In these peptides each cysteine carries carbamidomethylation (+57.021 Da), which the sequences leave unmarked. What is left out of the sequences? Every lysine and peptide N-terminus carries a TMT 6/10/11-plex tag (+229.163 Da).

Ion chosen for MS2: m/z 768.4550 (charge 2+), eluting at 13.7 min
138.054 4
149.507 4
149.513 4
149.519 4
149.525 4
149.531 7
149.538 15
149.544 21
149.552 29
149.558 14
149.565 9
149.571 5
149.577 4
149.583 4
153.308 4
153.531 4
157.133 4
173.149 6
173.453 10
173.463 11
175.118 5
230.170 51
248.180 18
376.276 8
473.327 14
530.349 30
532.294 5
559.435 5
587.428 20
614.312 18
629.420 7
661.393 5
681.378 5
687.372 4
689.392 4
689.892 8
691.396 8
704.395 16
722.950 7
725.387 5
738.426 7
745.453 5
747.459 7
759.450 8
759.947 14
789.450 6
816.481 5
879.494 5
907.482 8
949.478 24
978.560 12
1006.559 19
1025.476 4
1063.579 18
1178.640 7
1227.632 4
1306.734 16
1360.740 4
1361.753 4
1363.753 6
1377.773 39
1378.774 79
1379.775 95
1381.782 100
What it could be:
* KCCVGPK: secure, 99%
Molecular formula: C58[13C]12H121N14[15N]3O16S2
Explained intensity: 29%
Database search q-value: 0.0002
Species: Homo sapiens
Observed mass: 1534.895 Da
Labelled peaks: 376.276: y1, 473.327: y2, 530.349: y3, 629.420: y4, 789.450: y5, 949.478: y6, 587.428: b1, 747.459: b2, 907.482: b3, 1006.559: b4, 1063.579: b5, 532.294: b5++, 559.435: a1, 879.494: a3, 978.560: a4, 759.450: p-H2O++, 759.947: p-NH3++, 230.170: whole tag

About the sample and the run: This sample is of Homo sapiens origin. Conditions of this sample: material: sperm from semen; clinical group: normal. Protease for the digest: trypsin. The measurements used Orbitrap Fusion as the mass spectrometer and HCD for fragmentation.